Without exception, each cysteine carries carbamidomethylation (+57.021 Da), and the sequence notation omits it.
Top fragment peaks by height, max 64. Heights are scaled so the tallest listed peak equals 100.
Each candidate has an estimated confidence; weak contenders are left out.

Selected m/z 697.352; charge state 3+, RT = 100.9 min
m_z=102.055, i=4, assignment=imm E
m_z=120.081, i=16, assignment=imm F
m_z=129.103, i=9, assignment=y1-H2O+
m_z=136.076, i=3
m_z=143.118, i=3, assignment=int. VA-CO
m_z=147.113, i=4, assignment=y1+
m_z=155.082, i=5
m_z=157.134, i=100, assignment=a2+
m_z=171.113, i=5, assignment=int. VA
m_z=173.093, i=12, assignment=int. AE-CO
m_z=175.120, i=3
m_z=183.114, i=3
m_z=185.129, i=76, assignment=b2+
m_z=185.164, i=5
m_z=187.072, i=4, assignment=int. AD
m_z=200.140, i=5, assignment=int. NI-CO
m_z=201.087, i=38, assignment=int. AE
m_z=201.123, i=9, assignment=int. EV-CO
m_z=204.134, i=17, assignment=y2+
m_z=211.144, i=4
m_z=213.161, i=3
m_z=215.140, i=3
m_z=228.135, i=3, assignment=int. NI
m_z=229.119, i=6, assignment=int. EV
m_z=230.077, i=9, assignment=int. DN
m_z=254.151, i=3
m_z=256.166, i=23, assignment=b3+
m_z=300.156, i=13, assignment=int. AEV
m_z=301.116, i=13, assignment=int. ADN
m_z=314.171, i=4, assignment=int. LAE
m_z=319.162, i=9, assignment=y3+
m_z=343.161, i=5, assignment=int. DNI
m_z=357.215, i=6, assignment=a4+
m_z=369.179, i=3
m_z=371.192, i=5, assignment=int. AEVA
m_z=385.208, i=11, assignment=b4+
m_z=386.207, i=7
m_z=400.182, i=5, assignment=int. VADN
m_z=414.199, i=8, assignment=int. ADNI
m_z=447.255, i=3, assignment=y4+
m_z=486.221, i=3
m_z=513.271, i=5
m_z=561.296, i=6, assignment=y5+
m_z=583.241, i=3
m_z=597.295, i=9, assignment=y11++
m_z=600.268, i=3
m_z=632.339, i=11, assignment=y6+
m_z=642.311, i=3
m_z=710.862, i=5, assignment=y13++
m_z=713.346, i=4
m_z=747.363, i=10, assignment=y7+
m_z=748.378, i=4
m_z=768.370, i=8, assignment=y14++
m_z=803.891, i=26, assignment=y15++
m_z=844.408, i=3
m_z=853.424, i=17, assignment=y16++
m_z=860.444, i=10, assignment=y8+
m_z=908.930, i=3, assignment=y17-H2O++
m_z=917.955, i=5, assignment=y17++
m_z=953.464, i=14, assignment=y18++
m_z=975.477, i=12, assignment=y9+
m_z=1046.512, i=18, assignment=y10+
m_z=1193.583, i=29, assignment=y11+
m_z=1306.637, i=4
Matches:
* ALAEVADNIFADLDANKDGK	99%
Mods: none
Molecular formula: C90H144N24O33
Share of listed intensity explained: 89%
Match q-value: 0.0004
Protein: EF-hand domain-containing protein (AXG93_2953s1030, A0A176WMY0)
Protein positions: 241-260
Observed mass: 2089.034 Da
Order taken from the database: A1-L2, N8-I9

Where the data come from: The sample was prepared from Marchantia polymorpha. Protease: trypsin. Run on Q Exactive, fragmented with HCD.